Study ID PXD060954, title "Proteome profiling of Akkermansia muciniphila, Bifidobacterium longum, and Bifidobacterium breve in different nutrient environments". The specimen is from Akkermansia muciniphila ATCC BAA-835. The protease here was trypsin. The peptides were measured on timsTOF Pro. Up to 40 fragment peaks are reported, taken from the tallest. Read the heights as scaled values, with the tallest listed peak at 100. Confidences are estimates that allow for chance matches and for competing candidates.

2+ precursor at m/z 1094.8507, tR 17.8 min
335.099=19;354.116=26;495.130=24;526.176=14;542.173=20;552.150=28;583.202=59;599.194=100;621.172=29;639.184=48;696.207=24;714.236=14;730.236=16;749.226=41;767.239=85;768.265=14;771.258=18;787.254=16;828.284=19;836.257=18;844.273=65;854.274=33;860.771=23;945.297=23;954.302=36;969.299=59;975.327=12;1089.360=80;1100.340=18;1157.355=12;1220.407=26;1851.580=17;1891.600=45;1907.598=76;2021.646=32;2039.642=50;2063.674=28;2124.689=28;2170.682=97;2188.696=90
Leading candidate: SC(+57.02)SC(+57.02)GSGASDMGGMGGMGGMGMM(+15.99)
Reliability: unlikely
Alternatives: SC(+57.02)SC(+57.02)GSGASDMGGMGGMGGMGM(+15.99)M (unlikely); SC(+57.02)SC(+57.02)GSGASDMGGMGGM(+15.99)GGMGMM (unlikely); SC(+57.02)SC(+57.02)GSGASDMGGMGGMGGM(+15.99)GMM (unlikely)
Same sequence; the site is what is uncertain.
From protein: Chaperonin GroEL (groEL, B2UKV8); Residues: 528-550; Taxon: Akkermansia muciniphila; Measured neutral mass: 2187.687 Da
Matched peaks (first sequence):
335.099=19 b3;354.116=26 y3;495.130=24 b4;526.176=14 ?;542.173=20 y5;552.150=28 b5;583.202=59 ?;599.194=100 y6;621.172=29 b6-H2O;639.184=48 b6;696.207=24 b7;714.236=14 ?;730.236=16 y7;749.226=41 b8-H2O;767.239=85 b8;768.265=14 ?;771.258=18 ?;787.254=16 y8;828.284=19 ?;836.257=18 b9-H2O;844.273=65 y9;854.274=33 b9;860.771=23 ?;945.297=23 ?;954.302=36 ?;969.299=59 b10;975.327=12 y10;1089.360=80 y12;1100.340=18 b11;1157.355=12 b12;1220.407=26 y13;1851.580=17 ?;1891.600=45 ?;1907.598=76 ?;2021.646=32 ?;2039.642=50 ?;2063.674=28 ?;2124.689=28 ?;2170.682=97 ?;2188.696=90 precursor